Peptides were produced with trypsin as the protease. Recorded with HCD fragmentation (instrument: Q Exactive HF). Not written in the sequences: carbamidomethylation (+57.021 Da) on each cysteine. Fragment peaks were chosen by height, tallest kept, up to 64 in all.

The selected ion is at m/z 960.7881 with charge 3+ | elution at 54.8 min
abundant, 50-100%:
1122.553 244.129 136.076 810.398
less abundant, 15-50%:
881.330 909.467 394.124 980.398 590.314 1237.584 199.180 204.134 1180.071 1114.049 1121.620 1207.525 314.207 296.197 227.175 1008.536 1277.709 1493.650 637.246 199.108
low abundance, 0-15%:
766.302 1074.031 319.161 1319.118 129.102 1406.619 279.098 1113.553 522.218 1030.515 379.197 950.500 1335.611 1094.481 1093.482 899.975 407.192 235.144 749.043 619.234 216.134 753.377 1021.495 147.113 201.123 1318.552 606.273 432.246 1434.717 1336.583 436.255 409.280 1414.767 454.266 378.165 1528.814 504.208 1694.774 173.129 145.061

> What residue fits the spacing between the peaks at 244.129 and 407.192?
The distance between the peaks is 163.063, which fits the residue mass of tyrosine (Y), 163.063.

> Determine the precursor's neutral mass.
By the relation M = (m/z − 1.00728) × 3, M is 2879.342 Da.

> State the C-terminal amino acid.
Lysine, written K.

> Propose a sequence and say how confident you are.
SGVYDDPSCTGNVNHGVLVVGYGTLDGK (confidence 99%)

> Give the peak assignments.
y1 at 147.113, y2 at 204.134, y3 at 319.161, y4 at 432.246, y6 at 590.314, y7 at 753.377, y8 at 810.398, y9 at 909.467, y10 at 1008.536, y11 at 1121.620, y13 at 1277.709, y14 at 1414.767, y15 at 1528.814, y18^2 at 899.975, y19^2 at 950.500, y20^2 at 1030.515, y21^2 at 1074.031, y22^2 at 1122.553, y23^2 at 1180.071, y24^2 at 1237.584, y25^2 at 1319.118, b2 at 145.061, b3 at 244.129, b4 at 407.192, b5 at 522.218, b6 at 637.246, y1-18 at 129.102, y22-18^2 at 1113.553, y22-17^2 at 1114.049, b5-18 at 504.208, b6-18 at 619.234, a3 at 216.134, a4 at 379.197, int YD at 279.098, int VYD at 378.165, int YDD at 394.124, imm Y at 136.076

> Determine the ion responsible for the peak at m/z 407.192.
At m/z 407.192 the ion is b4, which denotes the first 4 residues (SGVY), charge 1+.